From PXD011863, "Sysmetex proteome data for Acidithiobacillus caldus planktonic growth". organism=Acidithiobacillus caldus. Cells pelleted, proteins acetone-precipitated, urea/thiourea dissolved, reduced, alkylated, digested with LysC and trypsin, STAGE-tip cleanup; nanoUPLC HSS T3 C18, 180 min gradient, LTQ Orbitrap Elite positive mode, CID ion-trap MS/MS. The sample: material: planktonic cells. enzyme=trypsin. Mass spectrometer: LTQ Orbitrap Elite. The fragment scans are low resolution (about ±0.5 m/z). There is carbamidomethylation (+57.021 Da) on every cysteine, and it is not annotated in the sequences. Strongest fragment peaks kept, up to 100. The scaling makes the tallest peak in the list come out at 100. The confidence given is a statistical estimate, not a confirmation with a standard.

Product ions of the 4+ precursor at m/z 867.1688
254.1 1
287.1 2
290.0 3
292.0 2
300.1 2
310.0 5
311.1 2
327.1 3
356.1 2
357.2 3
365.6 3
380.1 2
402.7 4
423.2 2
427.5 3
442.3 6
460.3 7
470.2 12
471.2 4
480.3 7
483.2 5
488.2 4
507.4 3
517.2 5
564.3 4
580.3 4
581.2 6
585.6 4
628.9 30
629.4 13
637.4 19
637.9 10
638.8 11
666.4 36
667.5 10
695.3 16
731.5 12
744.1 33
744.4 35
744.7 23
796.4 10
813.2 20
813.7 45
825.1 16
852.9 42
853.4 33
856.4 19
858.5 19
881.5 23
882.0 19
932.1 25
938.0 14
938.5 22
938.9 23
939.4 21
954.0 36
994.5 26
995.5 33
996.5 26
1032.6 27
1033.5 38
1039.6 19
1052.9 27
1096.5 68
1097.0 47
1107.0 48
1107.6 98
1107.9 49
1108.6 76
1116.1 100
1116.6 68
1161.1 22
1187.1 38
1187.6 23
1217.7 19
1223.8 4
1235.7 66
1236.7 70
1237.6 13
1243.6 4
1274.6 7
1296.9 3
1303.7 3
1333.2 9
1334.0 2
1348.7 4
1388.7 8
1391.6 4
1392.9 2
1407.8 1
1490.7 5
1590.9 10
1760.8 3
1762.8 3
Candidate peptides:
1) SEYTVREELKPSGLDGISDDQ[Deamidated]INDHWGLYK [leaning]
2) SEYTVREELKPSGLDGISDDQIN[Deamidated]DHWGLYK [doubtful]
Precursor neutral mass: 3464.646 Da
Assigned peaks (best match): 1116.1 is y20++; 1107.6 is b9; 1236.7 is y22++; 1096.5 is b20++; 1235.7 is b10; 852.9 is b15++; 666.4 is y5; 744.4 is y20+++; 995.5 is y17++; 1032.6 is y8; 1052.9 is b28+++; 994.5 is b8; 938.9 is y16++; 881.5 is b16++ or y15++; 1161.1 is b21++; 1217.7 is b10-H2O or b22++; 695.3 is y11++; 825.1 is y22+++; 938.0 is b17++; 731.5 is b20+++; 796.4 is y13++; 637.9 is y10++; 667.5 is y5 isotope; 480.3 is y4; 580.3 is b5; 423.2 is y3; 380.1 is b3